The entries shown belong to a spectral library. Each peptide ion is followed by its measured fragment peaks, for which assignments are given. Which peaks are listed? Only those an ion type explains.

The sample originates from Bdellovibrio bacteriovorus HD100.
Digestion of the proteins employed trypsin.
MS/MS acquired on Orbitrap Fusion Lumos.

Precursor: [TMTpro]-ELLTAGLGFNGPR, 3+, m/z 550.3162
120.081 <999> immonium F,
305.215 <114> cleaved tag,
312.167 <68> y3-17,
426.208 <60> y4-17,
434.257 <455> b1,
443.235 <141> y4,
519.347 <76> a2,
547.341 <702> b2,
590.304 <160> y5,
632.433 <48> a3,
647.325 <634> y6,
660.424 <319> b3,
743.461 <186> b4-18,
760.405 <79> y7,
817.429 <398> y8,
888.469 <147> y9,
989.517 <83> y10
Assignment confidence: 0.99